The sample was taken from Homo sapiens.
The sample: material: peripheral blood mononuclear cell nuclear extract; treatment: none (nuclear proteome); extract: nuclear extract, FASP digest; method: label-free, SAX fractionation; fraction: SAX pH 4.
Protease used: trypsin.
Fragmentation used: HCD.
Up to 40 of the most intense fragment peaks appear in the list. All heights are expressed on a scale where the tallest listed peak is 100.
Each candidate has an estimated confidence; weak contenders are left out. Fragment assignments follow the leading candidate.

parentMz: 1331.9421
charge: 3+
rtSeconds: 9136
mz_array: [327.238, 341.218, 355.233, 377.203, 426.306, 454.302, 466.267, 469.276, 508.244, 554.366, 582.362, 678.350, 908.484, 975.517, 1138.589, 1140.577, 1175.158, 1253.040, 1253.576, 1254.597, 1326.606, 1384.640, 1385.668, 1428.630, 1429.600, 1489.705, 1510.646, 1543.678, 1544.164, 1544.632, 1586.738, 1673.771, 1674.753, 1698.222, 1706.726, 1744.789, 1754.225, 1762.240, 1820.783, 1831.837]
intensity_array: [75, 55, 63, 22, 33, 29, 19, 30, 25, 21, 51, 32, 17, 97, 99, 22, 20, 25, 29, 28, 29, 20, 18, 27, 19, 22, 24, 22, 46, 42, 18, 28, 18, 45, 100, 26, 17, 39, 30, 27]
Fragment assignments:
| m/z | ion |
|---|---|
| 327.238 | a4+ |
| 341.218 | int IVQ |
| 355.233 | b4+ |
| 377.203 | y3+ |
| 426.306 | a5+ |
| 454.302 | b5+ |
| 508.244 | y4+ |
| 554.366 | a6+ |
| 582.362 | b6+ |
| 678.350 | y6+ |
| 908.484 | b9+ |
| 975.517 | y9+ |
| 1138.589 | y10+ |
| 1253.040 | y23++ |
| 1253.576 | b12+ |
| 1384.640 | y12+ |
| 1428.630 | b27++ |
| 1489.705 | b14+ |
| 1543.678 | y28++ |
| 1586.738 | y14+ |
| 1673.771 | y15+ |
| 1698.222 | y31-NH3++ |
| 1706.726 | y31++ |
| 1744.789 | y16+ |
| 1762.240 | y32-NH3++ |
| 1831.837 | y17+ |
Proposed peptides: {"LAGIVQPNDGQC[Carbamidomethyl]HVGSDNHYSASTTMDYPSLGLMTEK": "90%"}
Mods: carbamidomethylation on C12; Elemental formula: C168H261N47O60S3; Monoisotopic mass: 3992.7979 Da; Precursor mass error: +1.6 ppm; Share of listed intensity explained: 74%; Protein match: Integrin beta-3 (ITGB3, P05106); Protein positions: 288-324; Organism: Homo sapiens; Measured neutral mass: 3992.804 Da